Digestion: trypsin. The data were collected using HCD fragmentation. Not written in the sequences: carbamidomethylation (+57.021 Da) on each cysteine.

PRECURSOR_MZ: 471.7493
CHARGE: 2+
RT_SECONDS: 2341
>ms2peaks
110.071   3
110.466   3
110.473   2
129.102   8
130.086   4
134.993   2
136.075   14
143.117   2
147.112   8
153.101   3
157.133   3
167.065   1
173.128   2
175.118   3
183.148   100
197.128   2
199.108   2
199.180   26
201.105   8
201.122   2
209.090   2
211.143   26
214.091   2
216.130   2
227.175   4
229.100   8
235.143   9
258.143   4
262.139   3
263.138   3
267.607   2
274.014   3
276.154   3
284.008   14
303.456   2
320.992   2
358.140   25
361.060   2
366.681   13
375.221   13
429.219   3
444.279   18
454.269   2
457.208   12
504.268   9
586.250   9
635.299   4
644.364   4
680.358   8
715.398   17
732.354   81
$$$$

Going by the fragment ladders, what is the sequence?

The precursor m/z of 471.7493 at charge 2+ translates to a neutral mass of 941.484 Da.

Here is the y series, read from the C-terminus and starting from water plus a proton (19.018):
y1 147.112: +128.094 = K
y2 276.154: +129.042 = E
y3 375.221: +99.067 = V
y4 504.268: +129.047 = E
y5 635.299: +131.031 = M
y6 732.354: +97.055 = P
Difference between MH+ and the last y ion: 210.14 = a mass that would fit L/I + P

Combined: {210.14}PMEVEK. These steps give only the mass of each gap.

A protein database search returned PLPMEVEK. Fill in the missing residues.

The gap of 210.14 is PL, calculated 210.137.
Its calculated mass is 941.489 Da, and the precursor gives 941.484.

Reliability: 0.99
Assigned peaks: 147.112 (y1); 276.154 (y2); 375.221 (y3); 504.268 (y4); 635.299 (y5); 732.354 (y6); 366.681 (y6^2+); 211.143 (b2); 129.102 (y1-H2O); 130.086 (y1-NH3); 258.143 (y2-H2O); 183.148 (a2); 201.105 (int. PM-CO); 229.100 (int. PM); 358.140 (int. PME); 457.208 (int. PMEV); 586.250 (int. PMEVE)